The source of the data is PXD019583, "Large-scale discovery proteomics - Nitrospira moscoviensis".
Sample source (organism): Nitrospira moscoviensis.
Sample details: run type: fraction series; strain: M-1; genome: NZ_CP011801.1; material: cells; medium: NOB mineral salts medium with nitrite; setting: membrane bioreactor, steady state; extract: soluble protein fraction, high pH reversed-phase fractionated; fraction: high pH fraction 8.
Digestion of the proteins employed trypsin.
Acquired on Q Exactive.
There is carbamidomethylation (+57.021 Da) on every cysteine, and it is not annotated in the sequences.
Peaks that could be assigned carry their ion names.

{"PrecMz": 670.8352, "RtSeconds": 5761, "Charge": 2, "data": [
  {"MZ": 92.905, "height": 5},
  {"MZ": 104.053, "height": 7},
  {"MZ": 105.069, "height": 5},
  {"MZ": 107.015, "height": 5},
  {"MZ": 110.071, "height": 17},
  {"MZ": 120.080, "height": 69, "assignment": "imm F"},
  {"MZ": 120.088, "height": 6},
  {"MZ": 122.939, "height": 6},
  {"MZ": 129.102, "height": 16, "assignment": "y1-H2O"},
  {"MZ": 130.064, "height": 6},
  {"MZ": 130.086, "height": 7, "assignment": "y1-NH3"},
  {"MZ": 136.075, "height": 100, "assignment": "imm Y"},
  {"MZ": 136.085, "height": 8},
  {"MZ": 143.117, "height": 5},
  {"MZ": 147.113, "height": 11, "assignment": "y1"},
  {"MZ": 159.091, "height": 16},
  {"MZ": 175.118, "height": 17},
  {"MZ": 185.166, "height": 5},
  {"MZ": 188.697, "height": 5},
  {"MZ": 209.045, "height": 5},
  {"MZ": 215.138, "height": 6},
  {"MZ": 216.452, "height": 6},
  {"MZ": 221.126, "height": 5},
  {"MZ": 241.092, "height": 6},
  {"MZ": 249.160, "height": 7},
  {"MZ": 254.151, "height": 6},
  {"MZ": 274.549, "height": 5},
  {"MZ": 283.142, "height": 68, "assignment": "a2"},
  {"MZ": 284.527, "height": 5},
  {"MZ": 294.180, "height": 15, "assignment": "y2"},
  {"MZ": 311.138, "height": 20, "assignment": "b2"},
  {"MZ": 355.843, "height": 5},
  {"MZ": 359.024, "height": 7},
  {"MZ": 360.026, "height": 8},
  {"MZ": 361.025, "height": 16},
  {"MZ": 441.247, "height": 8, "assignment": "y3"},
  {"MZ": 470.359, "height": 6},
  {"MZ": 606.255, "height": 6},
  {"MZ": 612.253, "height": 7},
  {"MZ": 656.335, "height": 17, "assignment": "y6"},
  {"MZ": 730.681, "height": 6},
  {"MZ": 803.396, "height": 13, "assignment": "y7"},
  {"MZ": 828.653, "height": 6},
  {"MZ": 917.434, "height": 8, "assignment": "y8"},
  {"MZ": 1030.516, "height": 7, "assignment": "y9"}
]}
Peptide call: YFLNFGGTFFK
Certainty: 99%
Lower-ranked matches: none close
Modified residues: none | Formula: C69H89N13O15 | Monoisotopic mass: 1339.6601 Da | Precursor error: -3.2 ppm | Intensity explained: 61% | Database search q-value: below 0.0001 | From protein: Putative Surface antigen D15 (NITMOv2_0725, A0A0K2G862) | Residues the ladder does not order: Y1-F2, G6-T8